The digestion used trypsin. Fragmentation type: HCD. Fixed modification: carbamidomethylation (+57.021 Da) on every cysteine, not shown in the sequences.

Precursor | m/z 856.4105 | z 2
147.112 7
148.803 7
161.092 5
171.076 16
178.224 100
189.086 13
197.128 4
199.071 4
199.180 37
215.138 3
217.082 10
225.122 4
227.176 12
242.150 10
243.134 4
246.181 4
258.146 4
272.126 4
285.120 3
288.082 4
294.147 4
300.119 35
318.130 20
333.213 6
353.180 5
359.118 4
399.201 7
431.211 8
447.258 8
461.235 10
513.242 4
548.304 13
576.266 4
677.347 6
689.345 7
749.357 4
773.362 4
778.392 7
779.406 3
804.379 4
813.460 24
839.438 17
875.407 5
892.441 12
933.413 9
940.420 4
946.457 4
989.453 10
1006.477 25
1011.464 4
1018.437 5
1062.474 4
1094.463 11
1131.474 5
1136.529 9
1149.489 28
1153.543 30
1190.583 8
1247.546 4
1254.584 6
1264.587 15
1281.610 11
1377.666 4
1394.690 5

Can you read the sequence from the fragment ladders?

The precursor m/z of 856.4105 at charge 2+ translates to a neutral mass of 1710.806 Da.

y fragments, read from the C-terminus, starting with one water and one proton (19.018):
y1 147.112: +128.094 = K
y2 246.181: +99.069 = V
y3 333.213: +87.032 = S
y4 447.258: +114.045 = N
y5 548.304: +101.046 = T
y6 677.347: +129.043 = E
y7 778.392: +101.045 = T
y8 892.441: +114.049 = N
y9 1006.477: +114.036 = N
y10 1153.543: +147.066 = F
y11 1281.610: +128.067 = Q
y12 1394.690: +113.080 = L/I
From the last y ion to the intact peptide (MH+): 317.12 = a gap that fits M + W (order open)

b ions in order from the N-terminus, measured from a proton (1.007):
b2 189.086: +188.079 = a gap that fits G + M, or S + T (order open)
b3 318.130: +129.044 = E
b4 431.211: +113.081 = L/I

Partial sequence: <gap 188.079>ELQFNNTETNSVK. L = Leu or Ile.

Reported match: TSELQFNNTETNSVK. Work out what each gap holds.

TS accounts for the 188.079 gap (calc. 188.080).
The peptide's calculated mass is 1710.806 Da.

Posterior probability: 0.99
Fragment assignments: 147.11 -> y1+, 161.09 -> a2+, 171.08 -> b2-H2O+, 189.09 -> b2+, 199.07 -> internal SE-H2O, 215.14 -> internal EL-CO, 217.08 -> internal SE, 225.12 -> internal EL-H2O, 242.15 -> internal LQ, 243.13 -> internal EL, 246.18 -> y2+, 300.12 -> b3-H2O+, 318.13 -> b3+, 333.21 -> y3+, 431.21 -> b4+, 447.26 -> y4+, 548.30 -> y5+, 677.35 -> y6+, 778.39 -> y7+, 875.41 -> y8-NH3+, 892.44 -> y8+, 989.45 -> y9-NH3+, 1006.48 -> y9+, 1018.44 -> b9-NH3+, 1136.53 -> y10-NH3+, 1153.54 -> y10+, 1247.55 -> b11-H2O+, 1264.59 -> y11-NH3+, 1281.61 -> y11+, 1377.67 -> y12-NH3+, 1394.69 -> y12+